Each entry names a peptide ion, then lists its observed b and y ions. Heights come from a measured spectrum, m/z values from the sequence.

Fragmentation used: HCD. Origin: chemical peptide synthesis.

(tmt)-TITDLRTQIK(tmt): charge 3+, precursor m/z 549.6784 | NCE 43
331.2179	200	b1
376.2757	290	y1
437.7872	30	y5(2+)
444.3019	100	b2
465.2845	20	b6(2+)
489.3598	170	y2
494.3293	999	y6(2+)
545.3496	80	b3
551.8427	10	y7(2+)
579.8376	20	b8(2+)
602.3666	20	y8(2+)
617.4184	60	y3
658.9086	30	y9(2+)
660.3766	539	b4
718.4661	130	y4
773.4606	30	b5

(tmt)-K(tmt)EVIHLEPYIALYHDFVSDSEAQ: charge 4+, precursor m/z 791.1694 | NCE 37
147.0764	559	y1
218.1135	260	y2
355.8989	30	b5(3+)
358.7390	90	b2(2+)
393.5936	20	b6(3+)
408.2732	120	b3(2+)
436.6078	80	b7(3+)
464.8152	260	b4(2+)
468.9587	100	b8(3+)
523.3131	70	b9(3+)
533.3447	819	b5(2+)
561.0078	50	b10(3+)
584.6868	170	b11(3+)
587.4281	20	b1
589.8867	360	b6(2+)
622.3815	30	b12(3+)
654.4080	999	b7(2+)
702.9344	70	b8(2+)
716.4707	40	b2
722.4223	50	b14(3+)
760.7646	649	b15(3+)
784.4661	200	b9(2+)
809.7874	230	b16(3+)
815.5391	70	b3
841.0081	200	b10(2+)
842.8102	130	b17(3+)
876.5267	350	b11(2+)
910.1632	120	b19(3+)
928.6232	120	b4
933.0687	170	b12(2+)
939.1739	20	b20(3+)
1014.6003	110	b13(2+)
1065.6821	30	b5
1140.6433	20	b15(2+)
1178.7661	20	b6
1307.8087	60	b7

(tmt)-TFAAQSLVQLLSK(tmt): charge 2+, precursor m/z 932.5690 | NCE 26
331.2179	430	b1
376.2757	579	y1
463.3078	999	y2
478.2863	350	b2
549.3234	589	b3
576.3918	689	y3
620.3605	569	b4
689.4759	519	y4
748.4191	659	b5
817.5345	789	y5
835.4511	420	b6
916.6029	659	y6
948.5352	559	b7
1029.6869	260	y7
1047.6036	809	b8
1116.7190	639	y8
1175.6622	430	b9
1244.7776	390	y9
1288.7462	460	b10
1315.8147	440	y10
1386.8518	270	y11
1401.8303	460	b11
1488.8623	220	b12
1533.9202	250	y12